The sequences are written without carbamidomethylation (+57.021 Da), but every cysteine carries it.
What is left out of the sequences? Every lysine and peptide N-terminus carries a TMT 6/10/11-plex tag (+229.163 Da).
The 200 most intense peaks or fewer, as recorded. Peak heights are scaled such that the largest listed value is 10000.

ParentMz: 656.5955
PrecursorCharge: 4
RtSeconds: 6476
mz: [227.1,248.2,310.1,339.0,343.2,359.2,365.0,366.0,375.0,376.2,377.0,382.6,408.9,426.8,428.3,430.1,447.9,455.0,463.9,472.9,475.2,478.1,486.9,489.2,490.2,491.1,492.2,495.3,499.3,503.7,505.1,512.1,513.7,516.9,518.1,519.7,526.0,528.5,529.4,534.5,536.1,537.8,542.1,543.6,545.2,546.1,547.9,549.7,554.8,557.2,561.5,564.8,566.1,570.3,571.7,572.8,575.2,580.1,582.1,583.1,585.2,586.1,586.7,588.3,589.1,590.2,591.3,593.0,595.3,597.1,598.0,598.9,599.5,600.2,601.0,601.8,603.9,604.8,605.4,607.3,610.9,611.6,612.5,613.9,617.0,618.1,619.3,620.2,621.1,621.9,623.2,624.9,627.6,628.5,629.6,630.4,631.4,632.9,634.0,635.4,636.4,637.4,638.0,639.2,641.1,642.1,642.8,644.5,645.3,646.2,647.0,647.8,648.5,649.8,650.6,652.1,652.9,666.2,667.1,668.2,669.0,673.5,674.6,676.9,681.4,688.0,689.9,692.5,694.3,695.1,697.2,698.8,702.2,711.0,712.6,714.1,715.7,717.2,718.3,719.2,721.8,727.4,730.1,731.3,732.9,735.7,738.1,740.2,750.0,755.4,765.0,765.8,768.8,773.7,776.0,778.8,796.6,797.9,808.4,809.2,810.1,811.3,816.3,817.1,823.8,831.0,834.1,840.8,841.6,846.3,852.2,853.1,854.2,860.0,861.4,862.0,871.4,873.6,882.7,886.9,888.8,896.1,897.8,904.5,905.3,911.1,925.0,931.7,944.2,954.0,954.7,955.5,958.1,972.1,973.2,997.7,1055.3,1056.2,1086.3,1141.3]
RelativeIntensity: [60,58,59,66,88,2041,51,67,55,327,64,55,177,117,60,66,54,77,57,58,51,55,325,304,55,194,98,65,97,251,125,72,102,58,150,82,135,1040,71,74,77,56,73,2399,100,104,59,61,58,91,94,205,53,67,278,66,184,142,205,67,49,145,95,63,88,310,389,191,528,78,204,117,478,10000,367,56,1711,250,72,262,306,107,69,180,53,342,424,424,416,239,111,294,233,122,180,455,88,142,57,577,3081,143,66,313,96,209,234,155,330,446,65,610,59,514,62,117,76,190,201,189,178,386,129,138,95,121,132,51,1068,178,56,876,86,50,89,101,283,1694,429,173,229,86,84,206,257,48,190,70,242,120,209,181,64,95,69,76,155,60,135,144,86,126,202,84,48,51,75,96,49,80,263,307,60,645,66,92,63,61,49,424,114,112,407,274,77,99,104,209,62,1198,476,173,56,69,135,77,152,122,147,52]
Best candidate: DFSWSPGGNIIAFWVPEDK
Chance of being right: 90%
Other contenders: n/a
Modified residues: only the fixed ones
Molecular formula: C119[13C]8H181N25[15N]2O33
Theoretical neutral mass: 2622.3524 Da
Mass error: +0.2 ppm
Intensity explained: 16%
Backbone bonds with an ion: 2 of 18
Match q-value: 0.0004
Taxon: Mus musculus
Precursor neutral mass: 2622.353 Da
Order not fixed by the main ion series: D1-V15, P16-D18
Identified fragments:
b15^3 or b10-H2O^2	636.4
y1-NH3 or y4^2	359.2
y4	717.2
b15^2	954.0
y4 isotope	718.3
y1	376.2
y1 isotope	377.0

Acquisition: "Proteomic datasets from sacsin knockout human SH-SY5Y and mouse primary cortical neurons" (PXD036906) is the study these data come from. Origin (species): Mus musculus. Protein digestion was performed with trypsin. Peptides were fragmented with CID. MS2 resolution: low (0.5 m/z tolerance).